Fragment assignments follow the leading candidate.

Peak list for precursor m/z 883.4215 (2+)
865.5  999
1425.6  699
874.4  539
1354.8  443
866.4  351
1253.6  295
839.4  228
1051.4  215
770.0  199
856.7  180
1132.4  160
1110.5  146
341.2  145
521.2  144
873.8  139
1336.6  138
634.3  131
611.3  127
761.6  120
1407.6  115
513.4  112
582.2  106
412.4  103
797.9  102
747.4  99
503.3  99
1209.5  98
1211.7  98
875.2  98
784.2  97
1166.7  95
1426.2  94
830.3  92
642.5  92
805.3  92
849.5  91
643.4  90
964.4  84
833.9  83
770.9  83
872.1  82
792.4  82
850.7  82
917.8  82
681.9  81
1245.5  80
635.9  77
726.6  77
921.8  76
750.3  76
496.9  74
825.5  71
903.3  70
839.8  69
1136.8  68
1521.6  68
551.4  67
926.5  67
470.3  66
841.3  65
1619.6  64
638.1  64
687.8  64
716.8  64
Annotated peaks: 521.2 [y5], 634.3 [y6 +I], 792.4 [y8 +SA], 964.4 [y10 +GS[Formyl]], 1051.4 [y11 +S], 1166.7 [y12 +D], 1253.6 [y13 +S], 1354.8 [y14 +T], 1425.6 [y15 +A], 770.0 [y16++ +I], 341.2 [b3 +NLI], 412.4 [b4 +A], 513.4 [b5 +T], 1132.4 [b12], 1245.5 [b13 +I], 1619.6 [b17], 503.3 [y5-H2O], 1336.6 [y14-H2O], 1407.6 [y15-H2O], 1521.6 [y16-NH3], 582.2 [b6-H2O], 784.2 [b8-H2O], 841.3 [b9-H2O], 874.4 [parent-H2O++]
Proposed peptide: NLIATSDSGS[Formyl]SAIESGTK (confidence 75%); else NLIATSDSGSS[Formyl]AIESGTK (confidence 10%); else NLIATSDS[Formyl]GSSAIESGTK (confidence 5%)
Organism: Prymnesium parvum

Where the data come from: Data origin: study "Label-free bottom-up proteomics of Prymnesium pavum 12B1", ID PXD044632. The sample was sourced from Prymnesium parvum. Recorded for this sample: strain: 12B1; material: lyophilized cell pellet; extract: tryptic peptides (urea/SDS lysate). The sample was digested using trypsin. Spectra from Orbitrap Fusion, fragmentation method CID. Low-resolution MS/MS; allow 0.5 m/z on fragment masses.